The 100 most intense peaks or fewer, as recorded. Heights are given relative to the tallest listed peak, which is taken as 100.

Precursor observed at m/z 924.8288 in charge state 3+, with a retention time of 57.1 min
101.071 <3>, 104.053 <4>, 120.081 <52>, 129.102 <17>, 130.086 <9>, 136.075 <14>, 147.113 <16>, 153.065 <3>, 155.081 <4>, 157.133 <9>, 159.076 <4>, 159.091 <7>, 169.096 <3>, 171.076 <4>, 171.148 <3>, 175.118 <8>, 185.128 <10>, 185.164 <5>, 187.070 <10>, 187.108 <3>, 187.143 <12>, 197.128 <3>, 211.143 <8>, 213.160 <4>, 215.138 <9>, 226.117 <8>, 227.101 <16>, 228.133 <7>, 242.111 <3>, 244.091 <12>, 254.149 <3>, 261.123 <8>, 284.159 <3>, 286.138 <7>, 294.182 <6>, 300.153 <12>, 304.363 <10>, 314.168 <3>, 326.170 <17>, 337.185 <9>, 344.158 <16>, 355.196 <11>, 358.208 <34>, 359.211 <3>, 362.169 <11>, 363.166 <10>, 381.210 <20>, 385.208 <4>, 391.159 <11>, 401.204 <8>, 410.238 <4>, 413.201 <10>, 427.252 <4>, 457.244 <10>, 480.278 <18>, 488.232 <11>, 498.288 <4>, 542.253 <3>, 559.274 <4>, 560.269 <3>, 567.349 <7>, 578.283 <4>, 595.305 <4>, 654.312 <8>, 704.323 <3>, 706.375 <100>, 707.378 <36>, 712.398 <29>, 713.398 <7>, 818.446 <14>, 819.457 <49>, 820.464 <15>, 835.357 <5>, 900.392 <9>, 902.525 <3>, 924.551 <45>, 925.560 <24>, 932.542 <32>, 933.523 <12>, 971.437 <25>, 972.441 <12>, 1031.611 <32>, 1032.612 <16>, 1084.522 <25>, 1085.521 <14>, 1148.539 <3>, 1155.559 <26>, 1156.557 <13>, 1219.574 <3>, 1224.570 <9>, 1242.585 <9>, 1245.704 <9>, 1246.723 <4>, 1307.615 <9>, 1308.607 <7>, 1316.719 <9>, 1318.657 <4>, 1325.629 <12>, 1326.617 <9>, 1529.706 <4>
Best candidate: DAGFVAMHAALASTIADVVLIPEVSFK
How sure: firm, 99%
PTMs: none
Error: +2.8 ppm
Explained intensity: 65%
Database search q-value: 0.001
From protein: Phosphofructokinase domain-containing protein (PCOR1329_LOCUS8652, A0ABN9Q4W7)
Residues: 305-331
Annotated peaks:
104.053  imm M
120.081  imm F
129.102  y1-H2O
130.086  y1-NH3
147.113  y1
157.133  AL-CO internal
159.076  a2
169.096  VS-H2O internal
185.128  AL internal
185.164  VL-CO internal
187.070  b2
187.108  VS internal
187.143  TI-CO internal
197.128  TI-H2O internal
211.143  IP internal
213.160  VL internal
215.138  TI internal
227.101  PE internal
244.091  b3
286.138  ADV internal
294.182  y2
300.153  IAD internal
314.168  DVV internal
326.170  PEV internal
363.166  a4
381.210  y3
385.208  ADVV internal
391.159  b4
401.204  TIAD internal
410.238  y7++
413.201  PEVS internal
427.252  DVVL internal
480.278  y4
560.269  PEVSF internal
578.283  b12++
706.375  y6
707.378  y6 13C
819.457  y7
820.464  y7 13C
900.392  b9
932.542  y8
971.437  b10
972.441  b10 13C
1031.611  y9
1032.612  y9 13C
1084.522  b11
1085.521  b11 13C
1155.559  b12
1156.557  b12 13C
1224.570  b13-H2O
1242.585  b13
1245.704  y11
1325.629  b14-H2O

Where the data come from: The sample derives from Prorocentrum donghaiense. Sample details: material: cells (field phytoplankton); setting: coastal sea, dinoflagellate bloom area; extract: tryptic peptides, high-pH reversed-phase fraction. Peptides were generated by digestion with trypsin. Data were collected with HCD fragmentation on Q Exactive HF.